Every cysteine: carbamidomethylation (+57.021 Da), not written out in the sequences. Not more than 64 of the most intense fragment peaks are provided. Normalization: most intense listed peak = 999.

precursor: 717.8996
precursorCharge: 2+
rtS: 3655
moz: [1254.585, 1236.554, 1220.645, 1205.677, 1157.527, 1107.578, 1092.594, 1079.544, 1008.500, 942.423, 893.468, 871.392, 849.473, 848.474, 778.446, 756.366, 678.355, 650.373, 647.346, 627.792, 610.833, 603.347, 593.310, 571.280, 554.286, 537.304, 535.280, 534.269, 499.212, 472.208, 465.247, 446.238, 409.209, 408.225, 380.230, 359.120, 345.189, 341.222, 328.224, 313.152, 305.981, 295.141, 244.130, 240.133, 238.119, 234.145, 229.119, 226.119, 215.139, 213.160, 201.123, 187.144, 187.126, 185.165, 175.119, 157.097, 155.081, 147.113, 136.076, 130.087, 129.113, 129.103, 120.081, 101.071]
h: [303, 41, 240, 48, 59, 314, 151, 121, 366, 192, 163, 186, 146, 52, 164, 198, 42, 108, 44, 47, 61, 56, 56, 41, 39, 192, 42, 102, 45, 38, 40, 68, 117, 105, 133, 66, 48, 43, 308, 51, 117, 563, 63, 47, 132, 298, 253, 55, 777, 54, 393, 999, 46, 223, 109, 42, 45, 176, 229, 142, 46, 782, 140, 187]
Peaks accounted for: 120.081 [imm. F] | 129.103 [y1-H2O] | 130.087 [y1-NH3] | 147.113 [y1] | 185.165 [internal IV-CO] | 187.144 [a2] | 213.160 [internal IV] | 215.139 [b2] | 244.130 [y2-H2O] | 328.224 [b3] | 359.120 [internal N(+0.98)DGA] | 409.209 [y3] | 537.304 [y4] | 554.286 [y10²⁺] | 610.833 [y11²⁺] | 778.446 [y7] | 893.468 [y8] | 1008.500 [y9] | 1107.578 [y10] | 1220.645 [y11]
Match: TIIVN(+0.98)DGAIKFDK
Conf.: 90%
Runners-up: none in contention
Monoisotopic mass: 1433.7766 Da

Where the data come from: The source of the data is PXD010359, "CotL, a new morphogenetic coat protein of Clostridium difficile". The sample is from Clostridioides difficile 630. The sample: strain: 630; material: spores; extract: total spore proteins, urea 8 M. Protease: trypsin. Acquisition details: instrument Q Exactive HF, fragmentation HCD.